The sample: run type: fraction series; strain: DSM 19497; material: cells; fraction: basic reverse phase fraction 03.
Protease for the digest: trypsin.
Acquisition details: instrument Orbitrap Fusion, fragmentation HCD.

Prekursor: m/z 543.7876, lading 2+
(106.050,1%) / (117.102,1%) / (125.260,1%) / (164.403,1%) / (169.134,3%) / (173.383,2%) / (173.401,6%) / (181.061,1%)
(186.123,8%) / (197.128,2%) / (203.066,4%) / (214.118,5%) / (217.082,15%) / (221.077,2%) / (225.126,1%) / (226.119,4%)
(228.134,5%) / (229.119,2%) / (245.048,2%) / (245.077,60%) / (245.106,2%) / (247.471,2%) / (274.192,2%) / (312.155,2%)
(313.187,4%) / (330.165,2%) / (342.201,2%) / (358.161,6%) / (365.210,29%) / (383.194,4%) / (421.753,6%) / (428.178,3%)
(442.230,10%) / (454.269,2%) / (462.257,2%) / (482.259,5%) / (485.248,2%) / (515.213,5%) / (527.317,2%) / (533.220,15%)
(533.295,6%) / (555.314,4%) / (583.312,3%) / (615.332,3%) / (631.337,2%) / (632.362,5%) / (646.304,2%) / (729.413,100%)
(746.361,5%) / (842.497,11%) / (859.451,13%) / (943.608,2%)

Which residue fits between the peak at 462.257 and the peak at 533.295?
A residue mass of 71.037, that of alanine (A), matches the observed gap of 71.038.

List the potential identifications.
DELPVADVTK
Estimated confidence: 99%

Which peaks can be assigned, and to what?
  729.41 y7
  245.08 b2
  365.21 y7++
  217.08 a2
  842.50 y8
  358.16 b3
  533.30 y5
  421.75 y8++
  482.26 internal PVADV
  632.36 y6
  383.19 internal PVAD
  615.33 y6-NH3
  583.31 internal PVADVT
  169.13 internal PV-CO
  330.17 a3
  462.26 y4
  197.13 internal PV

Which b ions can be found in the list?
b2 and b3.

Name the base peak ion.
mz=729.413; ion=y7; description=the last 7 residues (PVADVTK), charge 1+

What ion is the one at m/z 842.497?
The peak at m/z 842.497 is assigned to y8, which represents the last 8 residues (LPVADVTK), charge 1+.